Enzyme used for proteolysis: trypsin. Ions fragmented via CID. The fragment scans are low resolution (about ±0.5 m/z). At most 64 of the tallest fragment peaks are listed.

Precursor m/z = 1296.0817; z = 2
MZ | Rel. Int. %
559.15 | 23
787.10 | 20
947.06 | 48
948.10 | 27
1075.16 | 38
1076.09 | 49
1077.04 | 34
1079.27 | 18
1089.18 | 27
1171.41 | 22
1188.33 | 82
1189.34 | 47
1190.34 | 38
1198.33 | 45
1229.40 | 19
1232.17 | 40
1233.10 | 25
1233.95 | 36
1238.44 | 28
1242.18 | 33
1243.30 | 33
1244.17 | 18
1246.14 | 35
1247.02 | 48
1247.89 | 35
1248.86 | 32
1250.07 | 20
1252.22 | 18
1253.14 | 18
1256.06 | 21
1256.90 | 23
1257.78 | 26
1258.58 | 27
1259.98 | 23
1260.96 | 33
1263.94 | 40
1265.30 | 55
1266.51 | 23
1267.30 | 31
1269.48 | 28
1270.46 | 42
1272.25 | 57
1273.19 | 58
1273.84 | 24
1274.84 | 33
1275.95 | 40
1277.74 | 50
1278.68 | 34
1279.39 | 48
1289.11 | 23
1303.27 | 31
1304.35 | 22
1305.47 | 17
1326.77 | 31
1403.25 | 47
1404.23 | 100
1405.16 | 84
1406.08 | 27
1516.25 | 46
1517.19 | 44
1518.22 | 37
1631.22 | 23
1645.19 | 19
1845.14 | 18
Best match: VPGYGLC(+57.02)TNIINGGVEC(+57.02)GGNGPDDR, 0.90
Mods: carbamidomethylation on C7 and carbamidomethylation on C17 | Molecular formula: C106H167N33O39S2 | Error: -2.0 ppm | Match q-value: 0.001 | Observed mass: 2590.149 Da | Order not fixed by the main ion series: V1-I10, G14-V15, G18-R25
Peak labels:
* 559.15 = y5+ or a6+
* 787.10 = y8+
* 947.06 = y9+
* 948.10 = y9+ isotope
* 1075.16 = b10+
* 1076.09 = y10+
* 1077.04 = y10+ isotope
* 1171.41 = b11-NH3+
* 1188.33 = b11+
* 1189.34 = b11+ isotope
* 1232.17 = y12+
* 1233.10 = y12+ isotope
* 1289.11 = y13+
* 1403.25 = y14+
* 1516.25 = y15+
* 1517.19 = y15+ isotope